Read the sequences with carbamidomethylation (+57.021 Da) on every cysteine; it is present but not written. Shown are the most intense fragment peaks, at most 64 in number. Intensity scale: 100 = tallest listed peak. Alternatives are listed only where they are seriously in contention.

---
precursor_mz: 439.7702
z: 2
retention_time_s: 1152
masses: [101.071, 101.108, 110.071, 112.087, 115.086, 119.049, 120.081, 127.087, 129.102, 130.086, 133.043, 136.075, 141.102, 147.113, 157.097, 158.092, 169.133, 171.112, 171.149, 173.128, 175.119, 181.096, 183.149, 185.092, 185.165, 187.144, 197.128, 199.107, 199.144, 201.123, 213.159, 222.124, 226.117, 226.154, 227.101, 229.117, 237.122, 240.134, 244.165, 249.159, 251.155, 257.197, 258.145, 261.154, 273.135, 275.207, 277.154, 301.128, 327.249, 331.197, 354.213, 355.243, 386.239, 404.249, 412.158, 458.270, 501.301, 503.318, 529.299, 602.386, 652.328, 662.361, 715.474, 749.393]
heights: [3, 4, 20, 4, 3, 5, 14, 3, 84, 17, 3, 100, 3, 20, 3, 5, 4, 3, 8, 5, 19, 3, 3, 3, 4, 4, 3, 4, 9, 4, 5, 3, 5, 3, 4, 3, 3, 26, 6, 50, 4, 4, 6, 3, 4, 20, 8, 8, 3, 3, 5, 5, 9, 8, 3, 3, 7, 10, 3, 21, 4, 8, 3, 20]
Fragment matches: K immonium (101.108) | y1-H2O (129.102) | y1-NH3 (130.086) | Y immonium (136.075) | y1 (147.113) | internal VV-CO (171.149) | internal IV-CO (185.165) | internal VV (199.144) | internal VE-CO (201.123) | internal IV (213.159) | internal VE (229.117) | internal EK-H2O (240.134) | a2 (249.159) | y2-H2O (257.197) | internal EK (258.145) | y2 (275.207) | b2 (277.154) | y3-H2O (386.239) | y3 (404.249) | y4 (503.318) | y5 (602.386) | y6 (715.474)
Peptide call: YIVVEKK
Conf.: 0.99
PTMs: none; Formula: C42H71N9O11; Theoretical neutral mass: 877.5273 Da; Intensity explained: 65%; Protein match: Beta-microseminoprotein (MSMB, P08118); Location: 95-101; Neutral mass: 877.526 Da; Residues whose order the peaks leave open: none

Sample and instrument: Organisms in this study: Mycobacterium tuberculosis and Homo sapiens. Proteins digested by filter-aided sample preparation (FASP) with trypsin; shotgun LC-MS/MS on an Ultimate 3000 nano-LC coupled to a Q Exactive mass spectrometer, data-dependent acquisition. Cleavage enzyme: trypsin. MS2 spectra: HCD, acquired on Q Exactive.